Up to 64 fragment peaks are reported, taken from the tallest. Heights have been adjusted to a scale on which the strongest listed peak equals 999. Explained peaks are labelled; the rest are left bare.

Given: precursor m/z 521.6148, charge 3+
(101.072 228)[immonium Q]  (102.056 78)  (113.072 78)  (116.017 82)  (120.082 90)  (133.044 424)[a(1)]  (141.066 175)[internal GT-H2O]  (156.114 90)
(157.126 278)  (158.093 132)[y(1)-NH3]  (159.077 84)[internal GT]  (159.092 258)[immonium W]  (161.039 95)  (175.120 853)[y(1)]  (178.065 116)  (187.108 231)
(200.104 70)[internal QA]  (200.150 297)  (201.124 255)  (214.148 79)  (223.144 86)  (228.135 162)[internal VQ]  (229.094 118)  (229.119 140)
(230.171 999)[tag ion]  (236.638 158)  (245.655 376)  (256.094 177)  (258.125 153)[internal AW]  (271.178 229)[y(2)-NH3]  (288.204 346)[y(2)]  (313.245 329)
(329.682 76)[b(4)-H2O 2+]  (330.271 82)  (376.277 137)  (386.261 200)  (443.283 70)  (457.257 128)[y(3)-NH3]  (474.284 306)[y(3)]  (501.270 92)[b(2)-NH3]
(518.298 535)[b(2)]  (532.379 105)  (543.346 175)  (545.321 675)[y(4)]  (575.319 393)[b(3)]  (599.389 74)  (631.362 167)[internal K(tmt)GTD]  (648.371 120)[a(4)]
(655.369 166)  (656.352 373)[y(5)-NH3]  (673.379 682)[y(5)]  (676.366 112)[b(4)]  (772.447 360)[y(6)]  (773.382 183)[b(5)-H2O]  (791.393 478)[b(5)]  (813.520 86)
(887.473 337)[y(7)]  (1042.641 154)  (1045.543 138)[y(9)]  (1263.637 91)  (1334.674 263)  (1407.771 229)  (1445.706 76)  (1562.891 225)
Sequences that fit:
  C(cam)K(tmt)GTDVQAWIR, very strong
Modified residues: carbamidomethylation on C1 and a TMT 6/10/11-plex tag on K2
Elemental formula: C65[13C]4H112N19[15N]O19S
Theoretical neutral mass: 1561.8238 Da
Intensity explained: 64%
Backbone bonds with an ion: 9 of 10
From protein: Lysozyme C (LYZ, P00698)
Neutral mass: 1561.823 Da

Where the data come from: The sample derives from Cupriavidus necator H16. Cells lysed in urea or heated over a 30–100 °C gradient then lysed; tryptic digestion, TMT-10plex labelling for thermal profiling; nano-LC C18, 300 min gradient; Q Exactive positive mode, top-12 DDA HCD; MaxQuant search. Conditions of this sample: strain: H16; material: cells. Protease used: trypsin. Mass spectrometer used: Q Exactive. Fragments with a clear isotope pattern were recalculated as singly charged ions.